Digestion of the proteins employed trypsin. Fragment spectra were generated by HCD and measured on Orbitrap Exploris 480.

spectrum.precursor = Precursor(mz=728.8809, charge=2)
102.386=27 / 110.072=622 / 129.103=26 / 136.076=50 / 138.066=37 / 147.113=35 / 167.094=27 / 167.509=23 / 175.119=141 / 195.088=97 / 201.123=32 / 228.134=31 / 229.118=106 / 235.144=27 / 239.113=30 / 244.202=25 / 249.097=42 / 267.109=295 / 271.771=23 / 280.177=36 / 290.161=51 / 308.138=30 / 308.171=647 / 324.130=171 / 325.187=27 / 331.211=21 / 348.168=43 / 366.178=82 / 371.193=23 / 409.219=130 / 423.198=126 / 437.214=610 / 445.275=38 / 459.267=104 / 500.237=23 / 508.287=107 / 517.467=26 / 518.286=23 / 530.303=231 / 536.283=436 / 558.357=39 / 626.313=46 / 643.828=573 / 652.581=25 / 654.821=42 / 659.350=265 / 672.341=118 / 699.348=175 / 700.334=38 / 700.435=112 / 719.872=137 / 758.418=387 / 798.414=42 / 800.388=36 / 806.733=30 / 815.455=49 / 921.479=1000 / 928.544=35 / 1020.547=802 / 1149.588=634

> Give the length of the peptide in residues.
14 amino acid residues.

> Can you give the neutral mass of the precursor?
With 1.00728 as the proton mass, (m/z − 1.00728) × 2 = 1455.747 Da.

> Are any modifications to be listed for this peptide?
No modification to report.

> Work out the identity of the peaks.
Imm-H (110.07); Imm-Y (136.08); internal GH-28 (167.09); y1 (175.12); internal GH (195.09); internal EV-28 (201.12); internal AGV (228.13); internal EV (229.12); internal HE-28 (239.11); internal HE-18 (249.10); internal HE (267.11); a3 (280.18); b3-18 (290.16); b3 (308.17); internal GHE (324.13); y3 (331.21); internal HEV-18 (348.17); internal HEV (366.18); a4 (409.22); internal GHEV (423.20); b4 (437.21); y5 (459.27); a5 (508.29); y6 (530.30); b5 (536.28); y12(2+) (643.83); y7 (659.35); y13(2+) (672.34); b6 (699.35); precursor-18(2+) (719.87); y8 (758.42); b7 (798.41); y9 (921.48); y10 (1020.55); y11 (1149.59)

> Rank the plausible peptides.
LGHEVYVEAGAGVR
Confidence in the match: 0.99

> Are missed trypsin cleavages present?
None.

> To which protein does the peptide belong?
NAD(P) transhydrogenase subunit alpha (Pden_4048, A1B9C0), residues 29 to 42.

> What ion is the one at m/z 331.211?
The annotation at m/z 331.211 is y3, which stands for the last 3 residues (GVR), charge 1+.